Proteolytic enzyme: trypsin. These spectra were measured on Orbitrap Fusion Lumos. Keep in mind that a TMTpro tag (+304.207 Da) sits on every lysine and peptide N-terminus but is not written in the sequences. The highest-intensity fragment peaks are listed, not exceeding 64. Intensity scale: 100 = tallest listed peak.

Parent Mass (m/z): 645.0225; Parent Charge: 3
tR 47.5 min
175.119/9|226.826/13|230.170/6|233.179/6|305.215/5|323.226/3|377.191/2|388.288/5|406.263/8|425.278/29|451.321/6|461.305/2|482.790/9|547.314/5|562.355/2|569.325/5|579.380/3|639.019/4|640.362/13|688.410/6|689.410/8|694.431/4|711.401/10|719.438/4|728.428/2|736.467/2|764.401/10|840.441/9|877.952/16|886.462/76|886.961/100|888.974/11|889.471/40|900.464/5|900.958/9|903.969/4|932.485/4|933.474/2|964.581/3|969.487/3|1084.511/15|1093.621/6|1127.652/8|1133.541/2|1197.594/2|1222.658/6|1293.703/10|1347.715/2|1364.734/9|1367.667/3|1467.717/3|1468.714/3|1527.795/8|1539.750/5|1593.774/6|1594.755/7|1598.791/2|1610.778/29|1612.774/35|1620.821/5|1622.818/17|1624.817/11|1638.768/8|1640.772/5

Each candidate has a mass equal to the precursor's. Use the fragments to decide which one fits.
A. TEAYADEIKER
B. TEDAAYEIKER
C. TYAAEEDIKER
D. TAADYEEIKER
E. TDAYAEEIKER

Which one? C, TYAAEEDIKER. Matched b and y ion counts: 11 for A, 8 for B, 20 for C, 8 for D and 8 for E.

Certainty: 99%
What each peak is: {"y1": 175.119, "whole tag": 305.215, "b1": 406.263, "y4(2+)": 425.278, "y5(2+)": 482.790, "y6(2+)": 547.314, "b2": 569.325, "precursor-18(3+)": 639.019, "b3": 640.362, "b4": 711.401, "y3-17": 719.438, "y3": 736.467, "y10(2+)": 764.401, "b5": 840.441, "y5": 964.581, "b6": 969.487, "b7": 1084.511, "y6": 1093.621, "b8": 1197.594, "y7": 1222.658, "y8": 1293.703, "y9-17": 1347.715, "y9": 1364.734, "y10": 1527.795}